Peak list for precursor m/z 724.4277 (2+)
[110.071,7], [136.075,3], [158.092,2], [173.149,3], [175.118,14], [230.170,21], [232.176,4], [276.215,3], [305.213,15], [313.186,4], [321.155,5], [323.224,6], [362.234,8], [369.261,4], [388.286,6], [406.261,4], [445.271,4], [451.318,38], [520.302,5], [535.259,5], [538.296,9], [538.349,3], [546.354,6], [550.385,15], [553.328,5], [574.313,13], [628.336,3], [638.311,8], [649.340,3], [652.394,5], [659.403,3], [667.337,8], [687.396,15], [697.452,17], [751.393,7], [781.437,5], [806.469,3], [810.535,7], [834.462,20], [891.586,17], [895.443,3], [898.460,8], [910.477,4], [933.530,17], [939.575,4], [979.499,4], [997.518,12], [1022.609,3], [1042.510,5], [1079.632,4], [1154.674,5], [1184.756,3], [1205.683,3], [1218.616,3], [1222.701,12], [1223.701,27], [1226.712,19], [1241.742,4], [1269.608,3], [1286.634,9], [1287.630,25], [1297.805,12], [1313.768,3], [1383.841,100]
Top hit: (+304.21)-GM(+15.99)ELFVK(+304.21)
P(correct): 0.99
Modifications: a TMTpro tag on the N-terminus, oxidation on M2 and a TMTpro tag on K7
Chemical formula: C54[13C]14H112N10[15N]4O17S
Calculated mass: 1446.8402 Da
Error: +0.5 ppm
Matched intensity: 32%
Backbone bonds with an ion: 6 of 6
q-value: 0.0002
Protein: Aminoacylase-1 (Acy1, Q99JW2)
Precursor neutral mass: 1446.841 Da
Residues whose order the peaks leave open: none
Ion assignments: 305.213: tag ion, 362.234: b1, 445.271: b2-CH4SO, 451.318: y1, 550.385: y2, 574.313: b3-CH4SO, 638.311: b3, 687.396: b4-CH4SO, 697.452: y3, 751.393: b4, 810.535: y4, 834.462: b5-CH4SO, 898.460: b5, 933.530: b6-CH4SO, 939.575: y5, 1022.609: y6-CH4SO

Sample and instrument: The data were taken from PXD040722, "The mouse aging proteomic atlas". Sample from Mus musculus. Experimental condition: strain: C57BL/6J; genotype: wild type; mixed in run: ages 6, 15, 24 and 30 months. Digestion was done with trypsin. Instrument of acquisition: Orbitrap Fusion Lumos.